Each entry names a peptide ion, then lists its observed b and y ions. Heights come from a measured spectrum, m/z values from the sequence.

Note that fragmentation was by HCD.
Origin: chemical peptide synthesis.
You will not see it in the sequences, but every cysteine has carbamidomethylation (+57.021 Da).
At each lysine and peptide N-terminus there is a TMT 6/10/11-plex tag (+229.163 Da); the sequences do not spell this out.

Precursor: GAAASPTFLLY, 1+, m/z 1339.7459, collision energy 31
x=287.1917 y=40 b1
x=295.1652 y=10 y2
x=358.2288 y=130 b2
x=429.2659 y=320 b3
x=500.3030 y=639 b4
x=587.3350 y=999 b5
x=684.3878 y=10 b6
x=753.4182 y=60 y6
x=785.4355 y=320 b7
x=932.5039 y=749 b8
x=1045.5880 y=839 b9
x=1158.6720 y=420 b10

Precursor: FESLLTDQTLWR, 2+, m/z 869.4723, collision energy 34
x=175.1190 y=440 y1
x=361.1983 y=100 y2
x=377.2386 y=310 b1
x=474.2823 y=60 y3
x=506.2812 y=380 b2
x=575.3300 y=90 y4
x=593.3132 y=240 b3
x=703.3886 y=999 y5
x=706.3973 y=320 b4
x=818.4155 y=110 y6
x=819.4814 y=410 b5
x=919.4632 y=180 y7
x=920.5291 y=170 b6
x=1032.5472 y=170 y8
x=1035.5560 y=659 b7
x=1145.6313 y=110 y9
x=1163.6146 y=80 b8
x=1232.6633 y=260 y10
x=1264.6622 y=150 b9
x=1361.7059 y=190 y11
x=1377.7463 y=80 b10
x=1563.8257 y=50 b11

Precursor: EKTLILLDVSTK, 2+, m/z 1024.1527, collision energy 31
x=359.2128 y=160 b1
x=376.2757 y=350 y1
x=477.3234 y=250 y2
x=564.3555 y=380 y3
x=578.8889 y=40 b6(2+)
x=635.4310 y=30 b7(2+)
x=663.4238 y=999 y4
x=692.9444 y=150 b8(2+)
x=716.4707 y=190 b2
x=742.4786 y=70 b9(2+)
x=778.4508 y=290 y5
x=785.9946 y=40 b10(2+)
x=817.5184 y=150 b3
x=845.0499 y=410 y11(2+)
x=891.5349 y=210 y6
x=930.6024 y=180 b4
x=1004.6190 y=350 y7
x=1043.6865 y=410 b5
x=1117.7030 y=140 y8
x=1156.7705 y=280 b6
x=1230.7871 y=120 y9
x=1269.8546 y=230 b7
x=1331.8347 y=160 y10
x=1384.8816 y=869 b8
x=1483.9500 y=200 b9
x=1570.9821 y=110 b10
x=1672.0297 y=40 b11

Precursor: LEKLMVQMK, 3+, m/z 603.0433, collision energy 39
x=343.2543 y=538 b1
x=376.2757 y=999 y1
x=415.2810 y=230 b3(2+)
x=471.8231 y=461 b4(2+)
x=507.3162 y=384 y2
x=537.3433 y=845 b5(2+)
x=586.8775 y=461 b6(2+)
x=635.3748 y=461 y3
x=650.9068 y=384 b7(2+)
x=668.4164 y=230 y7(2+)
x=716.4270 y=77 b8(2+)
x=732.9377 y=230 y8(2+)
x=734.4432 y=307 y4
x=865.4837 y=154 y5
x=978.5677 y=77 y6

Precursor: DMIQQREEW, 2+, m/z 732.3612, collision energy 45
x=205.0972 y=160 y1
x=345.1971 y=999 b1
x=476.2376 y=779 b2
x=501.2736 y=60 b6(2+)
x=565.7949 y=10 b7(2+)
x=589.3217 y=400 b3
x=619.2834 y=30 y4
x=630.3162 y=20 b8(2+)
x=717.3802 y=170 b4
x=747.3420 y=20 y5
x=845.4388 y=60 b5
x=875.4006 y=20 y6
x=988.4847 y=20 y7
x=1119.5251 y=120 y8

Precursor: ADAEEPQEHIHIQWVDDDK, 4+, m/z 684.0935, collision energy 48
x=301.2073 y=170 b1
x=376.2757 y=819 y1
x=416.2343 y=789 b2
x=487.2714 y=529 b3
x=491.3027 y=380 y2
x=606.3297 y=280 y3
x=616.3140 y=829 b4
x=618.7883 y=450 b9(2+)
x=675.3304 y=110 b10(2+)
x=721.3566 y=470 y4
x=743.8598 y=60 b11(2+)
x=745.3566 y=999 b5
x=820.4250 y=130 y5
x=842.4093 y=60 b6
x=970.4679 y=170 b7
x=1006.5043 y=30 y6
x=1099.5105 y=360 b8
x=1236.5695 y=70 b9

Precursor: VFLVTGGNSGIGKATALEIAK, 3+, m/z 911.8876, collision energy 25
x=329.2386 y=509 b1
x=376.2757 y=320 y1
x=447.3128 y=310 y2
x=476.3070 y=180 b2
x=560.3969 y=280 y3
x=589.3911 y=340 b3
x=688.4595 y=410 b4
x=689.4395 y=290 y4
x=701.9553 y=40 y9(2+)
x=730.4661 y=230 y10(2+)
x=787.0081 y=40 y11(2+)
x=789.5072 y=200 b5
x=802.5236 y=170 y5
x=815.5188 y=110 y12(2+)
x=845.0086 y=360 b13(2+)
x=846.5287 y=70 b6
x=859.0349 y=120 y13(2+)
x=873.5607 y=190 y6
x=880.5272 y=390 b14(2+)
x=903.5501 y=90 b7
x=931.0510 y=210 b15(2+)
x=944.5670 y=240 y15(2+)
x=966.5696 y=250 b16(2+)
x=973.0778 y=480 y16(2+)
x=974.6083 y=150 y7
x=1017.5930 y=60 b8
x=1023.1116 y=420 b17(2+)
x=1023.6016 y=999 y17(2+)
x=1045.6455 y=160 y8
x=1073.1359 y=549 y18(2+)
x=1087.6329 y=500 b18(2+)
x=1104.6251 y=60 b9
x=1129.6779 y=290 y19(2+)
x=1144.1749 y=470 b19(2+)
x=1161.6465 y=50 b10
x=1179.6935 y=340 b20(2+)
x=1203.2120 y=759 y20(2+)
x=1274.7306 y=70 b11